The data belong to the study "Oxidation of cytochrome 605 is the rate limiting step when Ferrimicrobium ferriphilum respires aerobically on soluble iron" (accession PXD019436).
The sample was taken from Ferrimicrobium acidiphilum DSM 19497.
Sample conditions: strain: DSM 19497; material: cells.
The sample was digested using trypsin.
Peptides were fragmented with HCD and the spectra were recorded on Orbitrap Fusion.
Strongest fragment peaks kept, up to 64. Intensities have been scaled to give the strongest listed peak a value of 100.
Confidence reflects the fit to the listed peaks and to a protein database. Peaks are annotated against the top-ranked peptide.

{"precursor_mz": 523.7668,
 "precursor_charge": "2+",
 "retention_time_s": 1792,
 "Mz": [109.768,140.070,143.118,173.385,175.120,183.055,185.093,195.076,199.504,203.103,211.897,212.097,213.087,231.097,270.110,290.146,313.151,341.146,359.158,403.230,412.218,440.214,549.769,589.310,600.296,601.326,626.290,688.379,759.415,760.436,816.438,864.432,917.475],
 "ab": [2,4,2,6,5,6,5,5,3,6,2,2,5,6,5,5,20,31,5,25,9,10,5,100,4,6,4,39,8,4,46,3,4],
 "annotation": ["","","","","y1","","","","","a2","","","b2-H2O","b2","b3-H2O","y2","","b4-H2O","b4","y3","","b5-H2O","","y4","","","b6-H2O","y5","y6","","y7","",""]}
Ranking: {"ETGAVWLDR": "99%"}
Chemical formula: C46H71N13O15; Monoisotopic mass: 1045.5193 Da; Bonds covered: 7 of 8; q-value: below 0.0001; From protein: Inorganic pyrophosphatase (ppa, A0A0D8FST2); Observed mass: 1045.519 Da; Peptide ends: one end was not made by the enzyme; Order not shown by the fragments: E1-T2